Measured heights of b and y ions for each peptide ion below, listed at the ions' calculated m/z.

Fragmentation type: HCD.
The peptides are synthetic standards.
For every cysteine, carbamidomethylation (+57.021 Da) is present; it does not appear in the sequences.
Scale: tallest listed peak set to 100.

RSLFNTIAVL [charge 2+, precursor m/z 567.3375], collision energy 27
132.102 7 y1
231.170 19 y2
302.207 3 y3
360.195 13 b6²⁺
416.737 33 b7²⁺
452.256 38 b8²⁺
501.790 3 b9²⁺
504.293 1 b4
618.336 3 b5
719.383 29 b6
832.468 26 b7
903.505 100 b8
1002.573 18 b9

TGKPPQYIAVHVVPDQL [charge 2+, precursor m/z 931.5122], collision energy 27
260.160 12 y2
287.171 12 b3
375.187 4 y3
384.224 11 b4
472.240 100 y4
571.309 20 y5
596.827 8 b11²⁺
609.336 3 b6
646.362 13 b12²⁺
695.896 12 b13²⁺
744.422 3 b14²⁺
772.399 4 b7
788.430 69 y14²⁺
801.936 7 b15²⁺
807.436 10 y7
852.478 5 y15²⁺
865.965 9 b16²⁺
885.483 6 b8
956.520 4 b9
977.541 6 y9
1055.588 11 b10
1090.625 3 y10
1192.647 7 b11
1253.689 2 y11
1291.716 19 b12
1390.784 62 b13
1478.800 10 y13
1575.853 20 y14

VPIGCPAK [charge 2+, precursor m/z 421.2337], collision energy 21
197.128 6 b2
310.213 1 b3
323.173 2 y6²⁺
371.699 100 y7²⁺
532.255 9 y5
645.339 14 y6
695.354 1 b7
742.392 11 y7

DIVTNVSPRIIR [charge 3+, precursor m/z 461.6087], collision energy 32
175.119 8 y1
229.118 12 b2
327.724 1 y5²⁺
371.240 2 y6²⁺
420.774 4 y7²⁺
477.796 11 y8²⁺
528.320 54 y9²⁺
577.854 100 y10²⁺
741.473 2 y6

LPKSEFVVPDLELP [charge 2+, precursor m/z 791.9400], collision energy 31
116.071 54 y1
211.144 3 b2
229.155 32 y2
339.239 2 b3
401.229 2 b7²⁺
450.763 3 b8²⁺
555.314 5 b5
556.803 12 b10²⁺
613.345 6 b11²⁺
677.866 10 b12²⁺
683.361 5 y6
702.382 8 b6
782.429 2 y7
801.451 33 b7
900.519 100 b8
997.572 2 b9
1112.599 15 b10
1225.683 8 b11
1354.725 36 b12
1467.809 10 b13

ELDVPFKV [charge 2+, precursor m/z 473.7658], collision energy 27
118.086 2 y1
243.134 4 b2
245.655 2 y4²⁺
246.181 18 y2
358.161 6 b3
393.250 4 y3
490.302 100 y4
589.371 9 y5
704.398 21 y6
817.482 1 y7

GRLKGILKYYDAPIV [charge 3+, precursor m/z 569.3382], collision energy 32
118.086 19 y1
214.130 2 b2
231.170 2 y2
313.211 2 b6²⁺
328.223 7 y3
369.753 2 b7²⁺
433.800 2 b8²⁺
455.309 5 b4
512.330 1 b5
515.332 6 b9²⁺
596.864 15 b10²⁺
625.414 4 b6
654.377 9 b11²⁺
689.896 100 b12²⁺
690.400 66 y12²⁺
738.498 2 b7
794.964 10 b14²⁺
866.593 3 b8
1029.657 2 b9
1192.720 1 b10

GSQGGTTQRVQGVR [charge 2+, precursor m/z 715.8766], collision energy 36
145.061 6 b2
175.119 100 y1
273.119 5 b3
330.141 7 b4
331.209 30 y3
459.267 37 y4
472.275 5 y8²⁺
522.799 5 y9²⁺
558.336 39 y5
579.821 14 y11²⁺
643.850 22 y12²⁺
687.366 6 y13²⁺
873.417 21 b9
972.486 7 b10
1100.544 22 b11
1157.566 11 b12
1256.634 33 b13

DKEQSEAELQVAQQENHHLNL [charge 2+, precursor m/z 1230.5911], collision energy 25
496.288 33 y4
501.230 17 b4
633.347 27 y5
717.305 23 b6
747.390 33 y6
788.342 20 b7
876.432 13 y7
917.385 43 b8
1004.491 23 y8
1030.469 50 b9
1044.509 20 y18²⁺
1051.480 67 b18²⁺
1108.022 100 b19²⁺
1109.030 60 y19²⁺
1132.549 23 y9
1158.527 37 b10
1165.044 93 b20²⁺
1173.078 70 y20²⁺
1203.587 87 y10
1257.596 50 b11
1302.655 37 y11
1328.633 13 b12
1430.714 17 y12
1456.691 10 b13

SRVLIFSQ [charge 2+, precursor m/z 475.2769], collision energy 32
147.076 94 y1
234.108 80 y2
381.177 9 y3
456.293 36 b4
569.377 100 b5
716.445 69 b6
803.477 35 b7

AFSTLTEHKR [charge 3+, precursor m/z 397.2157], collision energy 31
175.119 27 y1
219.113 19 b2
220.640 6 y3²⁺
285.161 3 y4²⁺
303.214 12 y2
335.685 27 y5²⁺
392.227 36 y6²⁺
440.273 34 y3
442.751 24 y7²⁺
486.267 73 y8²⁺
559.801 11 y9²⁺
569.315 37 y4
670.363 100 y5
783.447 48 y6
884.495 7 y7
971.527 3 y8